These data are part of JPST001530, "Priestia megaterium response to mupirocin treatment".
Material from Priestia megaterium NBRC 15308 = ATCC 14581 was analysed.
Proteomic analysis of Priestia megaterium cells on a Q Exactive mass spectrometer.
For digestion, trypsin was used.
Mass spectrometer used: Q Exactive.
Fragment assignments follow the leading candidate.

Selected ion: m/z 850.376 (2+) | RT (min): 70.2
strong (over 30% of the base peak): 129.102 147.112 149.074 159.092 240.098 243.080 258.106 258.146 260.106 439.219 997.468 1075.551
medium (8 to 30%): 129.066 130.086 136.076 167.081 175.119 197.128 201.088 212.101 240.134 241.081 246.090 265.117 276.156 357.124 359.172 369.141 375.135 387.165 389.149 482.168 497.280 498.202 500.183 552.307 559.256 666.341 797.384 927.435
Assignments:
y1 +K: 147.112
y2 +E: 276.156
y3 +Y: 439.219
y4 +I: 552.307
y5 +N: 666.341
y6 +M: 797.384
y8 +AE: 997.468
b2 +MQ: 260.106
b3 +E: 389.149
y1-H2O: 129.102
y1-NH3: 130.086
y2-H2O: 258.146
b2-NH3: 243.080
b4-NH3: 500.183
int AE: 201.088
int QE-H2O: 240.098
int MN: 246.090
int QE: 258.106
int EMN-H2O: 357.124
int MNI: 359.172
int EMN: 375.135
int WAE: 387.165
imm(Y): 136.076
imm(W): 159.092
Sequence: MQEQWAEMNIYEK (confidence 99%)
Mods: none; Formula: C74H110N18O24S2; Bond coverage: 9 of 12; Residues the ladder does not order: M1-Q2, Q4-W5, A6-E7